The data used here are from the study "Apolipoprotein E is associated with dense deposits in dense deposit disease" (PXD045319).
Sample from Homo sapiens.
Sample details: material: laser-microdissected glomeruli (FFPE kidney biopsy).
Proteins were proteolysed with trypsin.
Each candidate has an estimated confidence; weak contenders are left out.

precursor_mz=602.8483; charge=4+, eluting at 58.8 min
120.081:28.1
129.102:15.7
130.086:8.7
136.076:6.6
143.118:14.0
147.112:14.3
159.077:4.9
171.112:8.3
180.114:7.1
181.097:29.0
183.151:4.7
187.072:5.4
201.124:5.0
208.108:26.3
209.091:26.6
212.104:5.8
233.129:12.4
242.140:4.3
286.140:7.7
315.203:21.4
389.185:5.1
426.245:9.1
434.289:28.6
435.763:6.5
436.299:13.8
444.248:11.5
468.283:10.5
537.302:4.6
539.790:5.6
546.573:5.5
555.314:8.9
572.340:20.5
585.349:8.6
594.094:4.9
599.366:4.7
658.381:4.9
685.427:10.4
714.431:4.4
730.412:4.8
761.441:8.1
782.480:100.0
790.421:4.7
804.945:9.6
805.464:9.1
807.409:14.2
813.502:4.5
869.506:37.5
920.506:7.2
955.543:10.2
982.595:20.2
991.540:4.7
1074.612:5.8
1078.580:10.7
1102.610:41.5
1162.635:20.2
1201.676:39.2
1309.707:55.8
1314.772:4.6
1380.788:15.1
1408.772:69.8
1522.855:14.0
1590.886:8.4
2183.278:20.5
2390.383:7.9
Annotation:
y7 782.480
b12-H2O 1408.772
b11-H2O 1309.707
y8 869.506
immonium F 120.081
b2-NH3 209.091
b2-H2O 208.108
y3 315.203
y5 572.340
y19 2183.278
b10-H2O 1162.635
y9 982.595
y1-H2O 129.102
y1 147.112
b13-NH3 1522.855
y4 444.248
internal-PIKE 468.283
y6 685.427
b14-H2O++ 804.945
y5-NH3 555.314
y1-NH3 130.086
b13-H2O++ 761.441
immonium Y 136.076
y19++++ 546.573
internal-PYQ 389.185
y2-NH3 201.124
Potential peptides:
1. QPPYQLRPSLFVLSPIKEPAK (confidence 90%)
Modified residues: none | Formula: C114H182N28O29 | Theoretical neutral mass: 2407.3628 Da | Precursor mass error: +0.6 ppm | Share of listed intensity explained: 60% | Cleavages seen: 9 of 20 | From protein: Synaptopodin (SYNPO, Q8N3V7) | Position in protein: 806-826 | Observed mass: 2407.364 Da